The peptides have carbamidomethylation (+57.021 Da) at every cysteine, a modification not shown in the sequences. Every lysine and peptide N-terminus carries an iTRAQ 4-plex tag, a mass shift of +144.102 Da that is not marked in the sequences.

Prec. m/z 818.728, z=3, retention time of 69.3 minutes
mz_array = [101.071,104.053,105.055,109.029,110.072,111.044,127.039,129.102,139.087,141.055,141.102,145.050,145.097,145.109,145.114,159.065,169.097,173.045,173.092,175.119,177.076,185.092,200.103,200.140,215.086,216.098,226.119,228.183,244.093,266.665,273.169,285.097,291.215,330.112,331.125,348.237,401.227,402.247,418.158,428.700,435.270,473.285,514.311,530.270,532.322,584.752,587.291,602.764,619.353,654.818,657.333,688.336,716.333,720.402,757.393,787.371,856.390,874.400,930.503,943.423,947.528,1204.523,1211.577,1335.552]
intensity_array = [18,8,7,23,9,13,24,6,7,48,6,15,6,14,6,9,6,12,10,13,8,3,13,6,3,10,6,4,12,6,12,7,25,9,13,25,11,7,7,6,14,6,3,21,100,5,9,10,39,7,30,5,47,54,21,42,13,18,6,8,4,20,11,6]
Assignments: y1 +K (291.215), y2 +G (348.237), y3 +S (435.270), y4 +P (532.322), y4²⁺ (266.665), y5 +S (619.353), y6 +T (720.402), y8 +QV (947.528), b1 +Q (273.169), b2 +Q (401.227), b3 +E (530.270), b4 +G (587.291), b5 +E (716.333), b6 +A (787.371), b7 +S (874.400), b10 +SQD (1204.523), b11 +M (1335.552), y4-H2O (514.311), y8-NH3 (930.503), b7-H2O (856.390), b8-H2O (943.423), a5 (688.336), internal TA-CO (145.097), internal TA (173.092), internal SP (185.092), internal AQ (200.103), internal SQ (216.098), internal QD (244.093), internal SQD (331.125), internal SSQD (418.158), Imm-Q (101.071), Imm-M (104.053), intact tag (145.109)
Peptide: QQEGEASSQDMTAQVTSPSGK
Assignment confidence: 99%
Close rivals: none close
Theoretical neutral mass: 2453.1584 Da | Intensity explained: 63% | Backbone bonds with an ion: 16 of 20 | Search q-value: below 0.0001 | Protein match: Filamin-C (Flnc, Q8VHX6) | Position in protein: 2241-2261 | Measured neutral mass: 2453.162 Da | Stretches of unproven order: S8-D10, T12-A13, Q14-V15

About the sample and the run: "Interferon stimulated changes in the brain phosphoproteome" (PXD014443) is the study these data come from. The sample originates from Mus musculus. Proteolytic enzyme: trypsin. The spectra were recorded on Q Exactive.